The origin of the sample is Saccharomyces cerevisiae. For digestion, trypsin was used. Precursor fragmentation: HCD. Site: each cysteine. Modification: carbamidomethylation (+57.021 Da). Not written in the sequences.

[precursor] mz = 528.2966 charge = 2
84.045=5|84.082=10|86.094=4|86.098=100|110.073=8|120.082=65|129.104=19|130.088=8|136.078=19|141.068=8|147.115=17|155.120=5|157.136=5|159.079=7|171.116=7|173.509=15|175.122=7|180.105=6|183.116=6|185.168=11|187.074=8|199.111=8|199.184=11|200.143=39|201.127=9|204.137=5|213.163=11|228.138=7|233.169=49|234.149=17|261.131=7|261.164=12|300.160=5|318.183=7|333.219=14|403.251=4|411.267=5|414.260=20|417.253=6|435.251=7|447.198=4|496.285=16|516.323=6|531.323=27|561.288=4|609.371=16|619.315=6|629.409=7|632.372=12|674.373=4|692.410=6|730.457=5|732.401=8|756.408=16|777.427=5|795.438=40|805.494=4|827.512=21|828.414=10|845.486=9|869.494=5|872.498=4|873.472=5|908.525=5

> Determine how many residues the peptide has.
9 amino acid residues.

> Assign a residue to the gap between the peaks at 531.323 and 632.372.
Spacing 101.049 -> threonine (T), residue mass 101.048.

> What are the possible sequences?
FLYTPTSVK (confident)

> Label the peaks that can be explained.
  84.082 imm. K-NH3
  86.098 imm. L/I
  120.082 imm. F
  129.104 y1-H2O
  130.088 y1-NH3
  136.078 imm. Y
  147.115 y1
  171.116 int. TP-CO
  199.111 int. TP
  233.169 a2
  261.164 b2
  300.160 int. TPT
  333.219 y3
  531.323 y5
  632.372 y6
  777.427 y7-H2O
  795.438 y7
  908.525 y8

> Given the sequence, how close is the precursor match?
We calculate m/z 528.2922, so the error is +8.3 ppm.